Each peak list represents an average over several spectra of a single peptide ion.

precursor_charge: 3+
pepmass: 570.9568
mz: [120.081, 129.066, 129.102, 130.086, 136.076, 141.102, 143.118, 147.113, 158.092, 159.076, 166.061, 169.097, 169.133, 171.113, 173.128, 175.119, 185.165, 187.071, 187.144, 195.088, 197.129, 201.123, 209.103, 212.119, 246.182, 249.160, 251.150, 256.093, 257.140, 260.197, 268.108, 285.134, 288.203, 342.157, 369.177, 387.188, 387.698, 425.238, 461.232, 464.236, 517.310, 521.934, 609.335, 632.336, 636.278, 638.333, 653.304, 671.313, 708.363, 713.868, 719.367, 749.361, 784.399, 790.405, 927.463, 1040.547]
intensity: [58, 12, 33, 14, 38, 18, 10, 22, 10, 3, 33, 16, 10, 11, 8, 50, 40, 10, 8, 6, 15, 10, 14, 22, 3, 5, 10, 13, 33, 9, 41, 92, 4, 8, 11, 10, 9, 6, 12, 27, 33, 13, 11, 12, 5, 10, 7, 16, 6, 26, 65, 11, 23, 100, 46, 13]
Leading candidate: FHGESLLHASDQTLR (confidence 99%)
Modifications: none
Theoretical neutral mass: 1709.8485 Da
Explained intensity: 62%
Protein match: Uncharacterized ABC transporter ATP-binding protein YejF (yejF, P33916)
Location: 73-87
Residues the ladder does not order: E4-L6, Q12-T13
Explained peaks: 120.081 = imm(F), 158.092 = y1-NH3, 159.076 = internal AS, 173.128 = internal SL-CO, 175.119 = y1, 187.071 = internal GE, 195.088 = internal HG, 201.123 = internal SL, 209.103 = internal HA, 251.150 = internal LH, 257.140 = a2, 285.134 = b2, 288.203 = y2, 342.157 = b3, 387.188 = internal GESL, 461.232 = b8++, 464.236 = y8++, 517.310 = y4, 521.934 = y14+++, 632.336 = y5, 653.304 = b6-H2O, 671.313 = b6, 713.868 = y13++, 719.367 = y6, 784.399 = b7, 790.405 = y7, 927.463 = y8, 1040.547 = y9

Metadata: Organism(s): Escherichia coli. Fragmentation | HCD.